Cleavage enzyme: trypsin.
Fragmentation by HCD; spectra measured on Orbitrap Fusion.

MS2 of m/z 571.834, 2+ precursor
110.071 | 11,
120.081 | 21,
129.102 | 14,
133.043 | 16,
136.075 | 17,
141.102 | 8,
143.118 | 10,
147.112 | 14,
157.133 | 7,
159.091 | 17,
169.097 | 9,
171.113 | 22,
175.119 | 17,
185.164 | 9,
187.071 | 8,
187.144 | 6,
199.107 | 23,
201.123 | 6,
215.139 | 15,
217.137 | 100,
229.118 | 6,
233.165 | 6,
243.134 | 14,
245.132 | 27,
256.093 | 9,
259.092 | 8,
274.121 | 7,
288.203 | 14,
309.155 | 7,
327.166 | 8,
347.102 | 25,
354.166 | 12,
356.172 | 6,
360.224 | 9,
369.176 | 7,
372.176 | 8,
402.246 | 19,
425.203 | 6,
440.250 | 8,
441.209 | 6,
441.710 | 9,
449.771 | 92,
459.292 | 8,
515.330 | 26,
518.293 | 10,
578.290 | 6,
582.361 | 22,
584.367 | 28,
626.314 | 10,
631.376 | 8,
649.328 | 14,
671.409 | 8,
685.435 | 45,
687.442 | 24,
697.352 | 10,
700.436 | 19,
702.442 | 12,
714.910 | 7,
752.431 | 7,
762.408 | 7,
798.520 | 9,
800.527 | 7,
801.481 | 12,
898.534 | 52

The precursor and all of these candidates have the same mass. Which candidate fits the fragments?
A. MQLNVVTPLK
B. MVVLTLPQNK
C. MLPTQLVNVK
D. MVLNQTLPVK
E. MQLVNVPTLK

C, MLPTQLVNVK. b and y ion matches: 1 for A, 1 for B, 8 for C, 2 for D and 2 for E.

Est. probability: 0.99
Peak labels: 217.137 [a2+]; 449.771 [y8++]; 898.534 [y8+]; 245.132 [b2+]; 700.436 [y6+]; 147.112 [y1+]; 129.102 [y1-H2O+]; 801.481 [y7+]; 360.224 [y3+]; 440.250 [internal LPTQ]; 459.292 [y4+]; 327.166 [internal PTQ]; 309.155 [internal PTQ-H2O]
Likely co-fragmented peptide: ADC[Carbamidomethyl]LGIIGVAR [z=2] - 175.119 [y1+]; 187.071 [b2+]; 347.102 [b3+]; 402.246 [y4+]; 515.330 [y5+]; 685.435 [y7+]; 798.520 [y8+]